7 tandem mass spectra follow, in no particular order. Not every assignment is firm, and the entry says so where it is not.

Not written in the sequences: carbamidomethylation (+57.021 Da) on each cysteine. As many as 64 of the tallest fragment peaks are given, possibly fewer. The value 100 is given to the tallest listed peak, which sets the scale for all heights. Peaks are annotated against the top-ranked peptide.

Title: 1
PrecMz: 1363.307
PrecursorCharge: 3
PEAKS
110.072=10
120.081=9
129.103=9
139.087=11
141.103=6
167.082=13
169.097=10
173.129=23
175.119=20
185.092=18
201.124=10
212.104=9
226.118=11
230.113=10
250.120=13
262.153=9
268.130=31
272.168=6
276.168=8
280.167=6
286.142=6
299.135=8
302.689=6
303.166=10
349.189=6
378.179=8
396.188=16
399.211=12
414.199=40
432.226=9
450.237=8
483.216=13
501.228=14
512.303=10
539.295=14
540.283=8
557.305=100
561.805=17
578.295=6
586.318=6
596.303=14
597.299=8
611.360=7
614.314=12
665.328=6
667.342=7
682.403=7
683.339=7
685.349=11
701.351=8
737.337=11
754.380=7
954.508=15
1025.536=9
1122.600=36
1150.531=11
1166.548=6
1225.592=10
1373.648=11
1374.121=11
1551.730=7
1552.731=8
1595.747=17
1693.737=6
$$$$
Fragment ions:
175.119: y(1) +R
276.168: y(2) +T
557.305: y(5) +PPS
1693.737: y(15)
201.124: b(2) +SL
614.314: b(6)
701.351: b(7) +S
539.295: y(5)-H2O
540.283: y(5)-NH3
1225.592: y(12)-H3PO4
1595.747: y(15)-H3PO4
1166.548: y(22)-H3PO4^2
280.167: b(3)-H2O
596.303: b(6)-H2O
597.299: b(6)-NH3
683.339: b(7)-H2O
954.508: b(10)-H2O
1025.536: b(11)-H2O
1373.648: b(28)-NH3^2
173.129: a(2)
586.318: a(6)
212.104: internal ASA-H2O
226.118: internal PGA
230.113: internal ASA
268.130: internal PST-H2O
286.142: internal PST
414.199: internal PSTQ
501.228: internal PSTQS
110.072: Imm-H
Peptide: SLPSTQSLASALSPGASTPGSWTAHPWSPESANTS[Phospho]PPSTR via the M+2 peak, low; else SLPSTQSLASALSPGASTPGSWTAHPWSPES[Phospho]ANTSPPSTR via the M+2 peak, very low; else SLPSTQSLASALSPGASTPGSWTAHPWSPESANT[Phospho]SPPSTR via the M+2 peak, very low
The doubt is over which residue is modified.

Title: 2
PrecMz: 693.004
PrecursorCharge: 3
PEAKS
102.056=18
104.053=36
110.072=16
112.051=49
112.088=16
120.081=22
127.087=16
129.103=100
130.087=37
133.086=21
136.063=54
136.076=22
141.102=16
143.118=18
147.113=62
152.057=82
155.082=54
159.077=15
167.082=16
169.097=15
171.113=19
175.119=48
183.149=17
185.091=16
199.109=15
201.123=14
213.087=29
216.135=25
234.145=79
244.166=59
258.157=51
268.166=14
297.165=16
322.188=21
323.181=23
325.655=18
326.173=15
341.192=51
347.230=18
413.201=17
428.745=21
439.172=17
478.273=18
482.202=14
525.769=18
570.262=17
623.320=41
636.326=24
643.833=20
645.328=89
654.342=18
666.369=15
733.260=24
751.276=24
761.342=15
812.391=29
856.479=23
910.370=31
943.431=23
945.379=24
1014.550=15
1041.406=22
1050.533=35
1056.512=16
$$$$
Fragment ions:
147.113: y(1) +K
244.166: y(2) +P
856.479: y(8)
428.745: y(8)^2
1014.550: y(10) +AS
258.157: b(2) +RT
439.172: b(3) +T[Phospho]
761.342: b(6) +PPQ
482.202: b(8)^2 +DS
129.103: y(1)-H2O
130.087: y(1)-NH3
341.192: b(3)-H3PO4
945.379: b(8)-H2O
326.173: internal PDI
112.088: Imm-R-NH3
Peptide: RTT[Phospho]PPQDSVASPDISSLPK via the M+1 peak, fairly high
Calculated monoisotopic mass: 2074.9936 Da
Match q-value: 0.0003

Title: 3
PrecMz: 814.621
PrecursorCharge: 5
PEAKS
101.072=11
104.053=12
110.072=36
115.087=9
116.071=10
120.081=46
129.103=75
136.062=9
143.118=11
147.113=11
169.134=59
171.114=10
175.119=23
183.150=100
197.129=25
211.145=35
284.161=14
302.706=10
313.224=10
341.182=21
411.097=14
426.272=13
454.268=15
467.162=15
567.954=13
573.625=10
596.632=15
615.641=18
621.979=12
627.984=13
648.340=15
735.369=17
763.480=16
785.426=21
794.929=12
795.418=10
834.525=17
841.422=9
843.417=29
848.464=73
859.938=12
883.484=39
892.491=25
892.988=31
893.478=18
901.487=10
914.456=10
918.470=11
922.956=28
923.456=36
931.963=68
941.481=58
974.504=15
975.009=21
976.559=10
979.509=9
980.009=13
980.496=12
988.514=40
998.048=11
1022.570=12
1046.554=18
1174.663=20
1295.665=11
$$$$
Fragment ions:
175.119: y(1) +R
848.464: y(8)
1174.663: y(11) +PTK
843.417: y(16)^2
941.481: y(18)^2 +PV
627.984: y(18)^3
1046.554: y(20)^2 +PI
313.224: b(3) +KAI
976.559: b(9)
795.418: b(15)^2
859.938: b(16)^2 +E
573.625: b(16)^3
931.963: b(18)^2 +SG
988.514: b(19)^2 +I
892.491: y(18)-H3PO4^2
197.129: b(4)-NH3^2
922.956: b(18)-H2O^2
923.456: b(18)-NH3^2
979.509: b(19)-H2O^2
143.118: internal GI-CO
171.114: internal GI
183.150: internal IP-CO
211.145: internal IP
284.161: internal PVS
341.182: internal PVSG
454.268: internal PVSGI
101.072: Imm-Q
110.072: Imm-H
120.081: Imm-F
892.988: y(18)-H3PO4^2+i
980.009: b(19)-H2O^2+i
Peptide: KAIPRPQQGHSTNSSESGIPIPVSGISS[Phospho]PTKPTSAFGLR via the M+2 peak, low; else KAIPRPQQGHSTNSSESGIPIPVSGIS[Phospho]SPTKPTSAFGLR via the M+2 peak, very low; else KAIPRPQQGHSTNSSESGIPIPVS[Phospho]GISSPTKPTSAFGLR via the M+2 peak, very low
The doubt is over which residue is modified.

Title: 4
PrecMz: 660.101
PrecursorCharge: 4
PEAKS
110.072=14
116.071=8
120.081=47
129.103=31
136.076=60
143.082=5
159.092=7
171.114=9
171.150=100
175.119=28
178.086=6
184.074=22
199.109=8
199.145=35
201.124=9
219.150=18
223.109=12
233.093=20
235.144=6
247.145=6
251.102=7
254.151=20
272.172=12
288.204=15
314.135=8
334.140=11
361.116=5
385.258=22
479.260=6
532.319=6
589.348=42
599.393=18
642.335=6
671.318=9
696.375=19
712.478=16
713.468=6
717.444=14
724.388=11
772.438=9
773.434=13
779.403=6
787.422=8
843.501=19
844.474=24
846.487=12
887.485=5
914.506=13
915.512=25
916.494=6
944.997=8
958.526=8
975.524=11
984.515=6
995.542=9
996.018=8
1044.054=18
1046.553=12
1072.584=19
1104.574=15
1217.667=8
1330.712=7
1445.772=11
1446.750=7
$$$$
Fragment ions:
175.119: y(1) +R
288.204: y(2) +I
385.258: y(3) +P
532.319: y(4) +F
589.348: y(5) +G
717.444: y(6) +K
846.487: y(7) +E
975.524: y(8) +E
1104.574: y(9) +E
1217.667: y(10) +L
1330.712: y(11) +L
1445.772: y(12) +D
787.422: y(13)^2 +K
887.485: y(15)^2 +SL
944.997: y(16)^2 +D
995.542: y(17)^2 +T
1044.054: y(18)^2 +P
696.375: y(18)^3
199.145: b(2) +VV
479.260: y(8)-H2O^2
171.150: a(2)
171.114: internal TP-CO
199.109: internal TP
201.124: internal SL
223.109: internal YS-CO
233.093: internal YS-H2O
251.102: internal YS
314.135: internal PTD
120.081: Imm-F
136.076: Imm-Y
Peptide: VVYSTPTDSLKDLLEEEKGFPIR via the M+1 peak, high
Calculated monoisotopic mass: 2635.3745 Da
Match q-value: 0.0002

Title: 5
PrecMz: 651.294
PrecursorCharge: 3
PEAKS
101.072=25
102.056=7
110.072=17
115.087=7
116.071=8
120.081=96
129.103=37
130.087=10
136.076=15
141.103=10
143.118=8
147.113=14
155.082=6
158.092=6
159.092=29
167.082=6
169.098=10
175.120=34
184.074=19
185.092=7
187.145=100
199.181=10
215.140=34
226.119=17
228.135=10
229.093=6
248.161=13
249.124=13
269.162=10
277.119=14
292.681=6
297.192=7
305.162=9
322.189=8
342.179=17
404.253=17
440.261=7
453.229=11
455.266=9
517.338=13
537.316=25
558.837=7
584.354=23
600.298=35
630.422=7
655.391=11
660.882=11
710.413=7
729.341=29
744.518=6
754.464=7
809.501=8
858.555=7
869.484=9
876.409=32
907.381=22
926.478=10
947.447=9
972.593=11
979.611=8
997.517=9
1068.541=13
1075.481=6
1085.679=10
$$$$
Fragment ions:
175.120: y(1) +R
322.189: y(2) +F
453.229: y(3) +M
600.298: y(4) +F
729.341: y(5) +E
876.409: y(6) +F
947.447: y(7) +A
907.381: b(8)
1075.481: b(10) +PA
158.092: y(1)-NH3
305.162: y(2)-NH3
101.072: Imm-Q
102.056: Imm-E
120.081: Imm-F
Peptide: GSQFKDEDPAFEFMFR via the M+1 peak, high
Calculated monoisotopic mass: 1949.8618 Da
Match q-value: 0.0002

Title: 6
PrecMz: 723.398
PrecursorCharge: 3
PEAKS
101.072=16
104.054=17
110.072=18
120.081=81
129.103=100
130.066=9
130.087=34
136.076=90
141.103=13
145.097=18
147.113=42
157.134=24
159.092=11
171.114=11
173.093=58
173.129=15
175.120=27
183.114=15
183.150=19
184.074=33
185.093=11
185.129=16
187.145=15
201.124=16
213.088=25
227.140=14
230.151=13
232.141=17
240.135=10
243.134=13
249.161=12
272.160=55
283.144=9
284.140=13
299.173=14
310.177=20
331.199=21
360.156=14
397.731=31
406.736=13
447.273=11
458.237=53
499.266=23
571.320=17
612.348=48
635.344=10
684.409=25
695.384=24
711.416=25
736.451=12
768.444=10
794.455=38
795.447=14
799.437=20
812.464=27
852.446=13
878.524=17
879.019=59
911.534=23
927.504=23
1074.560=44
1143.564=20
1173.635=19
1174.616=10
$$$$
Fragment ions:
147.113: y(1) +K
331.199: y(3) +PS
230.151: y(4)^2 +K
852.446: y(7) +YET
1143.564: y(10) +GSF
499.266: b(5)
612.348: b(6) +L
711.416: b(7) +V
812.464: b(8) +T
406.736: b(8)^2
911.534: b(9) +V
129.103: y(1)-H2O
130.087: y(1)-NH3
272.160: y(5)-NH3^2
794.455: b(8)-H2O
397.731: b(8)-H2O^2
120.081: Imm-F
136.076: Imm-Y
Peptide: RAAAELVTVLGSFYETKPSK via the M+1 peak, high
Calculated monoisotopic mass: 2166.1685 Da
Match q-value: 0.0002

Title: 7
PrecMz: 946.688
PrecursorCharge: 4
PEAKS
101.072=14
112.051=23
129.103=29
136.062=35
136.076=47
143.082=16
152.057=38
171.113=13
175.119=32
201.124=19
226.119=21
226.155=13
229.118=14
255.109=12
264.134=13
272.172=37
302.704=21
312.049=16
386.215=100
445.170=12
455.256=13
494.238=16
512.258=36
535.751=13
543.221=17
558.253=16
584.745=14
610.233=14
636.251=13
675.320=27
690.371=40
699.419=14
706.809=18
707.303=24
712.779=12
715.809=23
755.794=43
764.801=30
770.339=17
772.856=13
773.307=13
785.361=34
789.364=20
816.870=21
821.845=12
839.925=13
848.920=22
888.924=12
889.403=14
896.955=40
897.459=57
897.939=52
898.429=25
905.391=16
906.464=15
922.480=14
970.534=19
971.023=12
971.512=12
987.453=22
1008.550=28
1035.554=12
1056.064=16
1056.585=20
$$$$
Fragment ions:
175.119: y(1) +R
386.215: y(4) +PGG
610.233: y(6) +GS[Phospho]
773.307: y(7) +Y
543.221: y(10)^2 +PTN
226.155: b(2) +KP
455.256: b(4) +QT
922.480: b(10)
1035.554: b(11) +L
970.534: b(20)^2
1056.064: b(23)^2 +GGG
512.258: y(6)-H3PO4
675.320: y(7)-H3PO4
789.364: y(8)-H3PO4
987.453: y(10)-H3PO4
494.238: y(10)-H3PO4^2
584.745: y(11)-H3PO4^2
101.072: Imm-Q
136.076: Imm-Y
Peptide: KPQTPQGGAGLPGRPVQQAAGGGYGGGAT[Phospho]PTNYGS[Phospho]PGGR via the M+2 peak, fairly high
Calculated monoisotopic mass: 3780.7159 Da
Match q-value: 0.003

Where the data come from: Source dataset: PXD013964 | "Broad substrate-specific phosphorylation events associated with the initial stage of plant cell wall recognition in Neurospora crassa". The sample material stems from Neurospora crassa. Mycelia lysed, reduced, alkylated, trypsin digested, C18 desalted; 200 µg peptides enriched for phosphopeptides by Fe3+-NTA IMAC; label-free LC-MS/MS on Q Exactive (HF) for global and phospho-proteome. Proteins were cut into peptides with trypsin.